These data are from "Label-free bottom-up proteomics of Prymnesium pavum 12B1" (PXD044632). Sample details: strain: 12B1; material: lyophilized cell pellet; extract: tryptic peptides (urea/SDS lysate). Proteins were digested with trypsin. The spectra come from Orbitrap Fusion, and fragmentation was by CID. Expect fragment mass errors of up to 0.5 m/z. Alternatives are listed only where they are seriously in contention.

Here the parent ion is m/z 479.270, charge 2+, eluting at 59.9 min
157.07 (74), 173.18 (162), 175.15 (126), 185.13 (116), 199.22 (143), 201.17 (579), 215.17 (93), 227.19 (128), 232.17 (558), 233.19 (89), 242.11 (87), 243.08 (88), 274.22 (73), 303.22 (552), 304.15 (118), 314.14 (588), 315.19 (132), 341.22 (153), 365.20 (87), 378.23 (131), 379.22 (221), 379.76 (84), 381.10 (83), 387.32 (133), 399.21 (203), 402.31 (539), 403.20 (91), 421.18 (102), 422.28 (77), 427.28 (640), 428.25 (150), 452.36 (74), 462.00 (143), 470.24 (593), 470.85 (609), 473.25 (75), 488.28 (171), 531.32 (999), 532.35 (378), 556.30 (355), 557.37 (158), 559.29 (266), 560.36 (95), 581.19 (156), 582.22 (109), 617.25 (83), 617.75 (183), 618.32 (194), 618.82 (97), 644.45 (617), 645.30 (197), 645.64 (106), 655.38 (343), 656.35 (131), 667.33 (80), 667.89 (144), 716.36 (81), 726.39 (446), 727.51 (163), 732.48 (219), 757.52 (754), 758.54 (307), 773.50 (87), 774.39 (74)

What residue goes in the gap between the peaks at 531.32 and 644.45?
Delta = 113.13; match: leucine or isoleucine (L/I) (residue mass 113.08).

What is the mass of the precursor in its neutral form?
The value is 956.525 Da, the product of (m/z − 1.00728) and 2.

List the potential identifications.
AELLEVAGR
Confidence in the match: 99%

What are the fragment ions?
| m/z | ion |
|---|---|
| 157.07 | y1-H2O |
| 173.18 | a2 |
| 175.15 | y1 |
| 201.17 | b2 |
| 215.17 | y2-NH3 |
| 232.17 | y2 |
| 303.22 | y3 |
| 314.14 | b3 |
| 379.22 | y7²⁺ |
| 402.31 | y4 |
| 403.20 | y4 isotope |
| 427.28 | b4 |
| 428.25 | b4 isotope |
| 470.24 | prec-H2O²⁺ |
| 531.32 | y5 |
| 532.35 | y5 isotope |
| 556.30 | b5 |
| 557.37 | b5 isotope |
| 644.45 | y6 |
| 645.30 | y6 isotope |
| 655.38 | b6 |
| 656.35 | b6 isotope |
| 726.39 | b7 |
| 727.51 | b7 isotope |
| 757.52 | y7 |
| 758.54 | y7 isotope |

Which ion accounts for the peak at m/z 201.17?
Ion: b2. m/z: 201.17. Corresponds to the first 2 residues (AE), charge 1+.

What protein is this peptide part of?
COR domain-containing protein (AB1Y20_012397, A0AB34IR96), residues 1359 to 1367 (other genes whose proteins hold it: 2).

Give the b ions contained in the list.
b2, b3, b4, b5, b6 and b7.

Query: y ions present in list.
y1, y2, y3, y4, y5, y6 and y7.